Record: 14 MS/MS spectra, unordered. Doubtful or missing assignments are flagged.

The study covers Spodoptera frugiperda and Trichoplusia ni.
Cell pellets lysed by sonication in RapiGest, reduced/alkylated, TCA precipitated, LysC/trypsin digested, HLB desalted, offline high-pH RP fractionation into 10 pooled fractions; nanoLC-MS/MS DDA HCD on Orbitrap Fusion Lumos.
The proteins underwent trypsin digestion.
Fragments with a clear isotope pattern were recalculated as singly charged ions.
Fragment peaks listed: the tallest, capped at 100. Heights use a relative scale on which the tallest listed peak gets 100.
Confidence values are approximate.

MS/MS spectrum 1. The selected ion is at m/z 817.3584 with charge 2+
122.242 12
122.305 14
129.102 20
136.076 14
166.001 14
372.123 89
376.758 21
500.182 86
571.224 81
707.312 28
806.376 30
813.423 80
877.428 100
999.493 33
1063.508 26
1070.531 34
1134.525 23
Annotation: [(372.123, "b3"), (500.182, "b4"), (571.224, "b5"), (707.312, "y6"), (806.376, "y7"), (813.423, "y8-64"), (877.428, "y8"), (1063.508, "y9"), (1134.525, "y10")]
Candidate: C(pyrocam)DLQAWAVDM(ox)AQAR (prob. 0.40)

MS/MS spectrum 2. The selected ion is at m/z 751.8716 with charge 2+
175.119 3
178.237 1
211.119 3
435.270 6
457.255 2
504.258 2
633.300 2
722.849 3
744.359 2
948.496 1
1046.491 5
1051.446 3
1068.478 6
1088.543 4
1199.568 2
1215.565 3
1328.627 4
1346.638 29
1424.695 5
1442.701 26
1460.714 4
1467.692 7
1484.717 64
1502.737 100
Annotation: [(175.119, "y1"), (211.119, "b2-17"), (435.270, "y3"), (504.258, "b4"), (633.300, "b5"), (1051.446, "b9-17"), (1068.478, "b9"), (1328.627, "b11"), (1502.737, "precursor")]
Candidate: ARFEELNADLFR + a sodium ion in place of a proton (+21.982 Da) (site open) (prob. 0.40)

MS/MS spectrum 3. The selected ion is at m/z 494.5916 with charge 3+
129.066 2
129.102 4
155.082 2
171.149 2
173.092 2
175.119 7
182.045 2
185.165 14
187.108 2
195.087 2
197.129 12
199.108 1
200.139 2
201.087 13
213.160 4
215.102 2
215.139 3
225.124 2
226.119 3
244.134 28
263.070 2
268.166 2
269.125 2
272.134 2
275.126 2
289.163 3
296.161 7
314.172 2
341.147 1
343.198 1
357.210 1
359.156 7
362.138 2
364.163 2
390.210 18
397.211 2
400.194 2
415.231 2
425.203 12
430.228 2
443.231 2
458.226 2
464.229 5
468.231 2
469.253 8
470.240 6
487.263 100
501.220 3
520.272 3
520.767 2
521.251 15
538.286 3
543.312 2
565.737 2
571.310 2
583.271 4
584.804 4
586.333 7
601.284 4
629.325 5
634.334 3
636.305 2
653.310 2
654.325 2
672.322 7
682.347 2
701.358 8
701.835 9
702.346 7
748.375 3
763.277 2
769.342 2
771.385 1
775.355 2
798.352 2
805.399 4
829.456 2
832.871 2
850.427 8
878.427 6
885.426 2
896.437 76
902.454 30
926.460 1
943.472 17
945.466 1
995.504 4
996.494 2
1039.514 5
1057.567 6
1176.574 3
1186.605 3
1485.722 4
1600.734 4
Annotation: [(173.092, "int AE-28"), (175.119, "y1"), (187.108, "int DV-28"), (197.129, "a2"), (199.108, "int PT"), (201.087, "int AE"), (215.102, "int DV"), (225.124, "b2"), (244.134, "y4^2"), (268.166, "a3"), (272.134, "y2-17"), (289.163, "y2"), (296.161, "b3"), (314.172, "int IAE"), (343.198, "int KDV"), (359.156, "int DKD"), (390.210, "y3"), (397.211, "a4"), (415.231, "y7^2"), (425.203, "b4"), (458.226, "int DKDV"), (464.229, "y8-17^2"), (469.253, "y4-18"), (470.240, "y4-17"), (487.263, "y4"), (520.272, "b5-18"), (520.767, "y9-17^2"), (538.286, "b5"), (584.804, "y10-18^2"), (586.333, "y5"), (629.325, "y11^2"), (653.310, "b6"), (654.325, "b12^2"), (701.358, "y6"), (829.456, "y7"), (878.427, "b8-18"), (896.437, "b8"), (995.504, "b9"), (1057.567, "y9"), (1176.574, "b11-17"), (1186.605, "y10")]
Candidate: (pyro)-EIAEIDKDVPTNR (prob. 0.75)

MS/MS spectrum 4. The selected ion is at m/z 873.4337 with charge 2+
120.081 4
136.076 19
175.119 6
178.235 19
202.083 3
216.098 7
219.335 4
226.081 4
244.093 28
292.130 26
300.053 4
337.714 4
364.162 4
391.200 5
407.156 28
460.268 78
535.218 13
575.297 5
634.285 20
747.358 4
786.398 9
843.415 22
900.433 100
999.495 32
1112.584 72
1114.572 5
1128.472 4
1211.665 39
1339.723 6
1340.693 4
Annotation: [(136.076, "imm(Y)"), (175.119, "y1"), (216.098, "a2"), (226.081, "b2-18"), (244.093, "b2"), (292.130, "int YQ"), (391.200, "int YQV"), (407.156, "b3"), (460.268, "y3"), (535.218, "b4"), (575.297, "y4"), (634.285, "b5"), (747.358, "b6"), (786.398, "y6"), (843.415, "y7"), (900.433, "y8"), (999.495, "y9"), (1112.584, "y10"), (1211.665, "y11"), (1339.723, "y12")]
Candidate: NEYQVLVGGPNN(deam)WVR (prob. 0.98)

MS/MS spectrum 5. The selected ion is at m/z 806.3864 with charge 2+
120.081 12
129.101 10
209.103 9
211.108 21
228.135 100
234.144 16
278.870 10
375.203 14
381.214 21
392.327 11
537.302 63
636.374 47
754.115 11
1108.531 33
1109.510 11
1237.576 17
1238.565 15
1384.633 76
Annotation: [(120.081, "imm(F)"), (129.101, "y1-18"), (211.108, "b2-17"), (228.135, "b2"), (234.144, "y2"), (375.203, "b3"), (381.214, "y3"), (537.302, "y5"), (636.374, "y6"), (1108.531, "y10"), (1237.576, "y11"), (1384.633, "y12")]
Candidate: VQFEN(deam)NNEVGVFSK (prob. 0.40); or VQFENN(deam)NEVGVFSK (prob. 0.35); or VQFENNN(deam)EVGVFSK (prob. 0.20)
The doubt is over which residue is modified.

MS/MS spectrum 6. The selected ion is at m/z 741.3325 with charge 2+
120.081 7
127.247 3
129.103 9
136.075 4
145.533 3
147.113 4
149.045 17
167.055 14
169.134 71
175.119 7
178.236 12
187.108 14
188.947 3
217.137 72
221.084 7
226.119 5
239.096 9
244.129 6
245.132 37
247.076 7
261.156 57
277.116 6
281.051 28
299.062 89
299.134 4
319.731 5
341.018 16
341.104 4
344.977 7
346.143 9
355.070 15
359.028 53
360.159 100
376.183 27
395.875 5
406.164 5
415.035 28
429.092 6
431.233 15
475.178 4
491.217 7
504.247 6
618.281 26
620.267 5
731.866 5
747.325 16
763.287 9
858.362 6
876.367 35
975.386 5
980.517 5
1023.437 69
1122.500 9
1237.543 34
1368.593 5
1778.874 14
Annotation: [(120.081, "imm(F)"), (129.103, "y1-18"), (147.113, "y1"), (217.137, "a2"), (244.129, "y2-17"), (245.132, "b2"), (247.076, "int MD"), (261.156, "y2"), (277.116, "int FE"), (346.143, "int MDV"), (360.159, "b3"), (376.183, "y3"), (406.164, "int FEE"), (491.217, "int DVFE"), (504.247, "y4"), (618.281, "y5"), (747.325, "y6"), (858.362, "y7-18"), (876.367, "y7"), (1023.437, "y8"), (1122.500, "y9"), (1237.543, "y10"), (1368.593, "y11")]
Candidate: LMDVFEENQN(deam)NK (prob. 0.98)

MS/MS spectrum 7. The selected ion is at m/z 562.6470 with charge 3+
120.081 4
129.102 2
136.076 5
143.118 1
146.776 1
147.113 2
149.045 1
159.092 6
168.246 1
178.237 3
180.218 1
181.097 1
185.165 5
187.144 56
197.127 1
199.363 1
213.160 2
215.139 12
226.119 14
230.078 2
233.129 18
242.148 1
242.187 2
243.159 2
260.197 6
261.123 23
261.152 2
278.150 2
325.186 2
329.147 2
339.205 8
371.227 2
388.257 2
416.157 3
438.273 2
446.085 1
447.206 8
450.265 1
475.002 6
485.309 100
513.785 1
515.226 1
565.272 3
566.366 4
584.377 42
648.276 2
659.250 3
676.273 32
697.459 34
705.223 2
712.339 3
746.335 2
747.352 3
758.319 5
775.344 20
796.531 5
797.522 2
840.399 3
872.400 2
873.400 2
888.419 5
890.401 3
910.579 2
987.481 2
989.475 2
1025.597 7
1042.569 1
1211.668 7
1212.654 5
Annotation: [(129.102, "y1-18"), (136.076, "imm(Y)"), (147.113, "y1"), (159.092, "imm(W)"), (185.165, "int VI-28"), (187.144, "a2"), (197.127, "b2-18"), (213.160, "int VI"), (215.139, "b2"), (226.119, "int PQ"), (230.078, "int N(deam)N"), (233.129, "int PY-28"), (242.148, "int QI"), (242.187, "y2-18"), (243.159, "y4^2"), (260.197, "y2"), (261.123, "int PY"), (325.186, "int VPQ"), (329.147, "int N(deam)NV"), (339.205, "int PQI"), (371.227, "y3-17"), (388.257, "y3"), (416.157, "int WN(deam)N"), (438.273, "int IVPQ"), (447.206, "int PYW"), (485.309, "y4"), (515.226, "int WN(deam)NV"), (584.377, "y5"), (676.273, "int PYWN(deam)N"), (697.459, "y6"), (775.344, "int PYWN(deam)NV"), (796.531, "y7"), (872.400, "b7-18"), (890.401, "b7"), (910.579, "y8"), (989.475, "b8"), (1025.597, "y9"), (1211.668, "y10")]
Candidate: TLPYWN(deam)NVIVPQIK (prob. 0.85); or TLPYWNN(deam)VIVPQIK (prob. 0.15)
The doubt is over which residue is modified.

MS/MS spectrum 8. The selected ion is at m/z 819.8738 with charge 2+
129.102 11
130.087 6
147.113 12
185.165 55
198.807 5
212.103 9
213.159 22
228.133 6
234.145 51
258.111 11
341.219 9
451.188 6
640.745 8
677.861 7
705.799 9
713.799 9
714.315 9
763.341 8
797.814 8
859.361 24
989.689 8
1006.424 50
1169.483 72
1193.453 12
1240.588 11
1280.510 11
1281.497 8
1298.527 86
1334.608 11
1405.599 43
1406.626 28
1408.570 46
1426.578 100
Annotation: [(129.102, "y1-18"), (130.087, "y1-17"), (147.113, "y1"), (185.165, "a2"), (213.159, "b2"), (228.133, "int VQ"), (234.145, "y2"), (258.111, "int QE"), (341.219, "b3"), (713.799, "y12^2"), (763.341, "y13^2"), (859.361, "y8"), (1006.424, "y9"), (1169.483, "y10"), (1280.510, "y11-18"), (1281.497, "y11-17"), (1298.527, "y11"), (1405.599, "b12"), (1408.570, "y12-18"), (1426.578, "y12")]
Candidate: LVQEYFSWSGADSK, carrying a sodium ion in place of a proton (+21.982 Da) at an undetermined site (prob. 0.90)

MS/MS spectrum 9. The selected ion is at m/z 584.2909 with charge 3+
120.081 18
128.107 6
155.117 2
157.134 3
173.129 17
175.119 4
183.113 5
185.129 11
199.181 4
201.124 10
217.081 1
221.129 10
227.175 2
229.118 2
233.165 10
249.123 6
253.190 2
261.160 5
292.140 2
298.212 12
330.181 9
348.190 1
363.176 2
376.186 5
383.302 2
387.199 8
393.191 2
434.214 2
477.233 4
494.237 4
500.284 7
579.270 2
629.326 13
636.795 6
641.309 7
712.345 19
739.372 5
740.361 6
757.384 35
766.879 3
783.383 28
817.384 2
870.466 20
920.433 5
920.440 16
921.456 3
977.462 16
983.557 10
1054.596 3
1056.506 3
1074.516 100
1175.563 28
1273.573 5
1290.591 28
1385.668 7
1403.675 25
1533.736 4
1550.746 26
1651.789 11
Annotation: none
Candidate: no reliable match

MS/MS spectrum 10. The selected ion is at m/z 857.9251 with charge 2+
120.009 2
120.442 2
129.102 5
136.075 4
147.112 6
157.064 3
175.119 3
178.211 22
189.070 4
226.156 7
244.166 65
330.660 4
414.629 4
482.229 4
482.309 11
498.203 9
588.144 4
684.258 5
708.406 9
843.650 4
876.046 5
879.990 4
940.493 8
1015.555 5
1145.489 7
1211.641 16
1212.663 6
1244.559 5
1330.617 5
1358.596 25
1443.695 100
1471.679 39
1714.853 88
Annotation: [(129.102, "y1-18"), (136.075, "imm(Y)"), (147.112, "y1"), (189.070, "b2"), (226.156, "y2-18"), (244.166, "y2"), (684.258, "b7"), (1145.489, "b11"), (1244.559, "b12"), (1358.596, "b13"), (1443.695, "a14"), (1471.679, "b14")]
Candidate: GMESVGTIGYQVNIPK + a sodium ion in place of a proton (+21.982 Da) (site open) (prob. 0.40)

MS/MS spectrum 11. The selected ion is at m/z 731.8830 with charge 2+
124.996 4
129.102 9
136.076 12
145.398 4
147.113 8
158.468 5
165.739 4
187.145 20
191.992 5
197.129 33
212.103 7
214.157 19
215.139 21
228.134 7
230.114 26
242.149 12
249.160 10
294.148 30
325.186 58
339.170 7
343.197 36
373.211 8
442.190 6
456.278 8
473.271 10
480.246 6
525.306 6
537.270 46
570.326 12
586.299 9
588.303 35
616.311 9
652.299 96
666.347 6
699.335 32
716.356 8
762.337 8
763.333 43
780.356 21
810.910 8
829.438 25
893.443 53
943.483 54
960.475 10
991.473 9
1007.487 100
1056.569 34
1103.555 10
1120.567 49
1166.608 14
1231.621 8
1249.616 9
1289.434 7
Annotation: [(129.102, "y1-18"), (147.113, "y1"), (187.145, "a2"), (197.129, "b2-18"), (212.103, "int TQ-18"), (214.157, "int QL-28"), (215.139, "b2"), (228.134, "int LN"), (230.114, "int TQ"), (242.149, "int QL"), (294.148, "y2"), (325.186, "b3-18"), (343.197, "b3"), (456.278, "b4"), (473.271, "y5-64"), (480.246, "y4"), (537.270, "y5"), (570.326, "b5"), (588.303, "y6-64"), (616.311, "y11-17^2"), (652.299, "y6"), (716.356, "y7-64"), (762.337, "y7-18"), (763.333, "y7-17"), (780.356, "y7"), (829.438, "y8-64"), (893.443, "y8"), (943.483, "y9-64"), (1007.487, "y9"), (1056.569, "y10-64"), (1103.555, "y10-17"), (1120.567, "y10")]
Candidate: ITQLNLQN(deam)GSVM(ox)K (prob. 0.99)

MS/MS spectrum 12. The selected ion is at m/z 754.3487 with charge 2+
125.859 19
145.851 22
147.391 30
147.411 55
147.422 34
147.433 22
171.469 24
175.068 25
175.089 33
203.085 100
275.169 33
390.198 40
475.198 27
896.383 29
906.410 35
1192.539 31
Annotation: [(175.089, "a2"), (203.085, "b2"), (275.169, "y2"), (390.198, "y3"), (906.410, "y7"), (1192.539, "y10")]
Candidate: MAINTAC(cam)NELN(deam)QK (prob. 0.75); or MAINTAC(cam)N(deam)ELNQK (prob. 0.05)
The doubt is over which residue is modified.

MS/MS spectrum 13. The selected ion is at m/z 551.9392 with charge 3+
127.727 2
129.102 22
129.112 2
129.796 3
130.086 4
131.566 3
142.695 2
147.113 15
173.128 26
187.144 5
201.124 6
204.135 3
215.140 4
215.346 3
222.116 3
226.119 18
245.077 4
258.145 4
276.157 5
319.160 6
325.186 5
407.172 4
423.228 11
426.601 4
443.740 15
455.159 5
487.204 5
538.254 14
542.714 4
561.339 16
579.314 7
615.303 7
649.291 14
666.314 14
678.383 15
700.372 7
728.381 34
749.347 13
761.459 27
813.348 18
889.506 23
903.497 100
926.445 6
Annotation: [(129.102, "y1-18"), (130.086, "y1-17"), (147.113, "y1"), (258.145, "y2-18"), (276.157, "y2"), (407.172, "y6^2"), (423.228, "y3"), (487.204, "int DEEL"), (538.254, "y4"), (615.303, "b5"), (649.291, "y5-17"), (666.314, "y5"), (728.381, "b6"), (749.347, "y6-64"), (813.348, "y6"), (926.445, "y7")]
Candidate: LKDEELLM(ox)QN(deam)FEK (prob. 0.98)

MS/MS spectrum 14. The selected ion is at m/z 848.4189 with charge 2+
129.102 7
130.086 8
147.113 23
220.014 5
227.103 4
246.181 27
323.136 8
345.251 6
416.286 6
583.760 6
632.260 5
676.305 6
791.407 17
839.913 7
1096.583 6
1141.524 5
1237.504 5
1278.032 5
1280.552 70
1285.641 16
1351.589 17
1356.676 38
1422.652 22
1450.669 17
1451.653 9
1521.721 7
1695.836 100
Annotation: [(129.102, "y1-18"), (130.086, "y1-17"), (147.113, "y1"), (246.181, "y2"), (323.136, "b3-17"), (345.251, "y3"), (416.286, "y4"), (839.913, "precursor-17^2"), (1280.552, "b12"), (1285.641, "y12"), (1351.589, "b13"), (1356.676, "y13"), (1450.669, "b14"), (1695.836, "precursor")]
Candidate: NPQATDLFGQADAVVK, carrying a sodium ion in place of a proton (+21.982 Da) at an undetermined site (prob. 0.40)